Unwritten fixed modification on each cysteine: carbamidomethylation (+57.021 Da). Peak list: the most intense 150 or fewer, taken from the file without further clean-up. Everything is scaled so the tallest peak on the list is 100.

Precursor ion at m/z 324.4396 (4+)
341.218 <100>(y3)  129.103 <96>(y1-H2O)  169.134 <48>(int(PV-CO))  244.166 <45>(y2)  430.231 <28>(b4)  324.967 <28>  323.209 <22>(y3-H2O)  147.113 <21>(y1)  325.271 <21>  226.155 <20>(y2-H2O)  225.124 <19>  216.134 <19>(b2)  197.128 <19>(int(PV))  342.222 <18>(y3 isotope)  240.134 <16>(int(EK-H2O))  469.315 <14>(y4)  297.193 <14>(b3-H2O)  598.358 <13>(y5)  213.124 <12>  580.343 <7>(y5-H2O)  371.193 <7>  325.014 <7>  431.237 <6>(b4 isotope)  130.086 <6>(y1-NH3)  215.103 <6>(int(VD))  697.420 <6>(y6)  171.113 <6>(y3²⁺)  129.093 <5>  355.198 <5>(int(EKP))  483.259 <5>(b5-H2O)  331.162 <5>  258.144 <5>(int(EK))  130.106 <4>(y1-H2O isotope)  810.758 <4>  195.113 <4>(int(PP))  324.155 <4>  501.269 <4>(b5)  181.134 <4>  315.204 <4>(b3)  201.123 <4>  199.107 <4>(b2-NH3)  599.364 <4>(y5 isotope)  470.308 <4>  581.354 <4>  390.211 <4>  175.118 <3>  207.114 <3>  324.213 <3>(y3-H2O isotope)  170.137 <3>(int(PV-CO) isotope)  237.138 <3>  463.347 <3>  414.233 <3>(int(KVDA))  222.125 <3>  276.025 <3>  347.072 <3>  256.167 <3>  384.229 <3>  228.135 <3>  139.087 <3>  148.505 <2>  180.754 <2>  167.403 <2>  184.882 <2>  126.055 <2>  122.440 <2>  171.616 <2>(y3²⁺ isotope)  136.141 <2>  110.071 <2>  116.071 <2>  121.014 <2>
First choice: SKVDAPVEKPPK 99%
Molecular formula: C58H99N15O18
Theoretical neutral mass: 1293.7293 Da
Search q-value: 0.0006
Observed mass: 1293.729 Da

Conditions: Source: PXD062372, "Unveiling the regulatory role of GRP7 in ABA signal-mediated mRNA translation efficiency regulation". Origin (species): Arabidopsis thaliana. The sample: material: seedlings, 3 days old; strain: Col-0; genotype: pACTIN2::FLAG-eL18y transgenic; extract: anti-FLAG immunoprecipitate; method: in-gel digest, nanoLC-MS/MS Q Exactive. Enzyme used for proteolysis: trypsin. Precursors were fragmented using HCD.